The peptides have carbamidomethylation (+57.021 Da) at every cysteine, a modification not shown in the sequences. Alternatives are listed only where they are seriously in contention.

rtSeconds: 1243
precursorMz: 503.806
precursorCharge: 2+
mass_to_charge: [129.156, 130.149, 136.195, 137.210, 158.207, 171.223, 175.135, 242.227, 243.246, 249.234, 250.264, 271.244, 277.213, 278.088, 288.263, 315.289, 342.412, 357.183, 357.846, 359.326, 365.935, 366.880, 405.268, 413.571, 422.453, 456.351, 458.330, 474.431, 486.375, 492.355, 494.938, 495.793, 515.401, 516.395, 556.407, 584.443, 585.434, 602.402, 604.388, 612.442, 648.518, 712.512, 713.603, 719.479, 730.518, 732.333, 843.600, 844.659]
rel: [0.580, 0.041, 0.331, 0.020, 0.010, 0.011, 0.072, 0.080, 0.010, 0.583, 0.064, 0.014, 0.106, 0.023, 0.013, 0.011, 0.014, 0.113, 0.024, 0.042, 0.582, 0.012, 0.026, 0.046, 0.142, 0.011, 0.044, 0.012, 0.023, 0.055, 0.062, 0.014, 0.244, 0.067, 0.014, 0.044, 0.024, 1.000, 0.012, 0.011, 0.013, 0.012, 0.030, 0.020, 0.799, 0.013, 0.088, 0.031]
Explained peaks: no ion series assigned
Best candidate: YLKSGVAIR (weak)
Measured neutral mass: 1005.597 Da

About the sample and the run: Sample details: run type: standard. MS2 fragmentation method: HCD. Material: synthetic peptides.